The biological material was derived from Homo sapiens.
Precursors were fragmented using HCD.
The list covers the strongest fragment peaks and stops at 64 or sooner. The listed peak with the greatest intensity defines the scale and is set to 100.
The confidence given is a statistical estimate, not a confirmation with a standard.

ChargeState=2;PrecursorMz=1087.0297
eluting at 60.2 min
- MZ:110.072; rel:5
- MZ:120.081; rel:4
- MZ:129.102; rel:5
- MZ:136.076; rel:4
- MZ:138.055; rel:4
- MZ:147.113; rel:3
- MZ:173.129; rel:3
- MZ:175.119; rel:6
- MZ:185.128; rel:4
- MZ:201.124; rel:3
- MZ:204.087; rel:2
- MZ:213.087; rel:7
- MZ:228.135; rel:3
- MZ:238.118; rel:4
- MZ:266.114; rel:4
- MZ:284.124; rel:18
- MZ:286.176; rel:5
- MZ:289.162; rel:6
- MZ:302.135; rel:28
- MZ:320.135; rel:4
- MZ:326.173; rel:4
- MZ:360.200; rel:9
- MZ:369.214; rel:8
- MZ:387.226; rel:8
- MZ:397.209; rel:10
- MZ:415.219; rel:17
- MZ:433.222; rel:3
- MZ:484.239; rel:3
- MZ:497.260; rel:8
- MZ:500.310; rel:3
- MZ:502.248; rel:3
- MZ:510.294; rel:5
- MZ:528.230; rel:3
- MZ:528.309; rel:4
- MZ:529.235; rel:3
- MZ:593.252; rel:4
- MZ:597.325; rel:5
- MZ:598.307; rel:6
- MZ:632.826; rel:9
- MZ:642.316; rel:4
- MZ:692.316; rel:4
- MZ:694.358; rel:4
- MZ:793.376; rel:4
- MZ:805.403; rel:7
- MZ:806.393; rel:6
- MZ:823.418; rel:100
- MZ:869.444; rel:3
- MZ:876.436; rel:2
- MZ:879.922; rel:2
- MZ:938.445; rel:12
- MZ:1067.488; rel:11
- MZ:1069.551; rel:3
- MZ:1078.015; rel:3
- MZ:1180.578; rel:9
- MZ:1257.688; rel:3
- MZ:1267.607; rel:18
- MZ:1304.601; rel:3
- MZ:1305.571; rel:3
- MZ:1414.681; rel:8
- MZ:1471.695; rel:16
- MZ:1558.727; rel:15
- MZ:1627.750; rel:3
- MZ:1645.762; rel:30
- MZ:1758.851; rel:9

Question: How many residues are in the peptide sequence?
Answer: 20 residues in total.

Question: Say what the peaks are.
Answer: 110.072 -> immonium H, 120.081 -> immonium F, 173.129 -> internal-LS-28, 175.119 -> y_1, 185.128 -> internal-AL, 201.124 -> internal-LS, 213.087 -> b_2-18, 284.124 -> b_3-18, 286.176 -> internal-TAL, 289.162 -> y_2, 302.135 -> b_3, 360.200 -> y_3, 387.226 -> a_4, 397.209 -> b_4-18, 415.219 -> b_4, 497.260 -> y_4, 500.310 -> a_5, 510.294 -> b_5-18, 528.309 -> b_5, 597.325 -> b_6-18, 598.307 -> y_5, 805.403 -> y_7-18, 806.393 -> y_7-17, 823.418 -> y_7, 879.922 -> y_16(2+), 938.445 -> y_8, 1067.488 -> y_9, 1180.578 -> y_10, 1267.607 -> y_11, 1414.681 -> y_12, 1471.695 -> y_13, 1558.727 -> y_14, 1627.750 -> y_15-18, 1645.762 -> y_15, 1758.851 -> y_16

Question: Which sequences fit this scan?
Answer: {"ETALLSSGFSLEDPQTHANR": "confident, 99%"}